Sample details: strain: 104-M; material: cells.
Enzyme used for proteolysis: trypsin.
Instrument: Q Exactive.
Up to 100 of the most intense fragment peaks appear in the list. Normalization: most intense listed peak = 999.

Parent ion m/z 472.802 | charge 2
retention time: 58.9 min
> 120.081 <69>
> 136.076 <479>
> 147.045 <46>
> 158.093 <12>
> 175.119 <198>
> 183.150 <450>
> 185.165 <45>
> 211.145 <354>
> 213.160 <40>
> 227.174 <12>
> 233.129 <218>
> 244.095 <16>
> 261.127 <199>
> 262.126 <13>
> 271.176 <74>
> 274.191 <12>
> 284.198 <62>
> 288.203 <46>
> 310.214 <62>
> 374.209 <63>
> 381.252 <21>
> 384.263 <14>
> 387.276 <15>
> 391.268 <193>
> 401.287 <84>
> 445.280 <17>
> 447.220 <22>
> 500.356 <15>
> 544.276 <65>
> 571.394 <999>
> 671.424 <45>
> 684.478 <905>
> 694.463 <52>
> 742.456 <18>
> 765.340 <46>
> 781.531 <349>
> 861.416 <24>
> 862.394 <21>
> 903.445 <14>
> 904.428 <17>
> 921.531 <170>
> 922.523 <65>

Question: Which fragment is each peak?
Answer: 571.394 = y5, 684.478 = y6, 136.076 = immonium Y, 183.150 = internal-PL-CO, 211.145 = internal-PL, 781.531 = y7, 233.129 = a2, 261.127 = b2, 175.119 = y1, 391.268 = y7^2, 401.287 = y3, 271.176 = y2-NH3, 374.209 = b3, 284.198 = internal-LVA, 310.214 = internal-PLV, 288.203 = y2, 185.165 = internal-LV-CO, 213.160 = internal-LV, 381.252 = internal-PLVA, 384.263 = y3-NH3, 227.174 = internal-IL, 158.093 = y1-NH3

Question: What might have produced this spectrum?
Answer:
  YPLVAILR | 98%

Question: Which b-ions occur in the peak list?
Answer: b2 and b3.

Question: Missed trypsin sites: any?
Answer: It has none.

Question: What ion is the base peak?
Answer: m/z 571.394 is identified as y5, representing the last 5 residues (VAILR), charge 1+.

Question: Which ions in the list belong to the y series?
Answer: y1, y2, y3, y5, y6 and y7.